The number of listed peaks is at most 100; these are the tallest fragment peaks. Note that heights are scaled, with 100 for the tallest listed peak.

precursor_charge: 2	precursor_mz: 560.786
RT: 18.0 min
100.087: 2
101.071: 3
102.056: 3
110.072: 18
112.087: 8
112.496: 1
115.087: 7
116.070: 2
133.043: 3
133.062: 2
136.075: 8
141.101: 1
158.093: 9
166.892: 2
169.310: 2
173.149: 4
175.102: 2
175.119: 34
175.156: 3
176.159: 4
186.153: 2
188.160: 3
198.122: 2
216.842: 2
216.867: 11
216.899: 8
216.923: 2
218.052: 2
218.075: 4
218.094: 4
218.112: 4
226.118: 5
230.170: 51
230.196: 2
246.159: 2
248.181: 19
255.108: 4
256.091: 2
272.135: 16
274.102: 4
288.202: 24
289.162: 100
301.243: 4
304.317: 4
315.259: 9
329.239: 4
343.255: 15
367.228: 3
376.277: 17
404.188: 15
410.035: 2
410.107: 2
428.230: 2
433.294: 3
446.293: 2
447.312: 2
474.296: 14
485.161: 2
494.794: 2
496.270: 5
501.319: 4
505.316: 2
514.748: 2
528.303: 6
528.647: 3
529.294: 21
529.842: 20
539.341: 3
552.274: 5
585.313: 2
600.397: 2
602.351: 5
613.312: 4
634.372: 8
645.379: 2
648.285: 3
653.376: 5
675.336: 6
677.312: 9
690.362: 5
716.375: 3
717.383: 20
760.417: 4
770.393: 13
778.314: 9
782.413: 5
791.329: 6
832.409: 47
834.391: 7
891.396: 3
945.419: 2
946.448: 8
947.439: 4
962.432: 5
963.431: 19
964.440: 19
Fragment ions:
imm Q	101.07
imm R-NH3	112.09
y1-NH3	158.09
y1	175.12
whole tag	230.17
y2-NH3	272.14
y2	289.16
a1	315.26
b1	343.26
y3	404.19
b2	474.30
parent-NH3++	552.27
b3	602.35
b4	717.38
y6	778.31
b5	832.41
b6	946.45
Candidates:
1. (+229.16)-LMQDDNR | 0.98
Molecular formula: C42[13C]4H78N13[15N]O16S | Calculated monoisotopic mass: 1119.5545 Da | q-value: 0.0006 | Measured neutral mass: 1119.557 Da | Order not shown by the fragments: none

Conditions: Origin (species): Rattus norvegicus. The sample: material: adenohypophysis; multiplexed conditions: negative control and GnRH (gonadorelin) treated. The digestion used trypsin. The spectra come from Q Exactive HF, and fragmentation was by HCD.